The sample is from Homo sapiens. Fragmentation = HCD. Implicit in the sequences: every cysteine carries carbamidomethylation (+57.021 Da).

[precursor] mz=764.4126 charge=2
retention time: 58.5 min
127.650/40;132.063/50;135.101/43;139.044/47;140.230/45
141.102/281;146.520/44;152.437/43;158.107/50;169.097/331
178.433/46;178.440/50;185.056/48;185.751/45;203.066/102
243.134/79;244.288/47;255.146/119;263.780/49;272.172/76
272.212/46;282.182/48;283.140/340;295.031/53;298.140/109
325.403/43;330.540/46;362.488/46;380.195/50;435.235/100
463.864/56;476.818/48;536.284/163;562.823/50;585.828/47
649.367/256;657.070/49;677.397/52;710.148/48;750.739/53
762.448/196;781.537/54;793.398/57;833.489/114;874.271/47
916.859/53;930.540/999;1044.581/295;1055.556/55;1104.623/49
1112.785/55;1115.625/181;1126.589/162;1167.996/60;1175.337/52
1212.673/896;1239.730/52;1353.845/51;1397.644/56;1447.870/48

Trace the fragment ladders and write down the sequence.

A precursor at m/z 764.4126 with charge 2+ means a neutral mass of 1526.811 Da.

y series | from C-terminus | start H2O + H+ (19.018):
y2 272.172: +253.154 = tentatively P + R, order unknown
y3 435.235: +163.063 = Y
y4 536.284: +101.049 = T
y5 649.367: +113.083 = L/I
y6 762.448: +113.081 = L/I
y7 833.489: +71.041 = A
y8 930.540: +97.051 = P
y9 1044.581: +114.041 = N
y10 1115.625: +71.044 = A
y11 1212.673: +97.048 = P
Step from the last y ion to MH+: 315.14 = an open gap

So far the sequence reads [315.14]PANPALLTY[253.154], with masses in place of the unread parts. I and L are not distinguished.

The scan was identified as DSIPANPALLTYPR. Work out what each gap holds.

The gap of 315.14 is DSI, calculated 315.143.
The gap of 253.154 is PR, calculated 253.154.
Its calculated mass is 1526.809 Da, and the precursor gives 1526.811.

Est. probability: 99%
Assigned peaks: 930.540 (y8) | 1212.673 (y11) | 283.140 (int PAN) | 169.097 (int PA) | 1044.581 (y9) | 141.102 (int PA-CO) | 649.367 (y5) | 762.448 (y6) | 1115.625 (y10) | 536.284 (y4) | 255.146 (y2-NH3) | 833.489 (y7) | 298.140 (b3-H2O) | 203.066 (b2) | 435.235 (y3) | 272.172 (y2) | 380.195 (int PANP) | 185.056 (b2-H2O) | 282.182 (int IPA)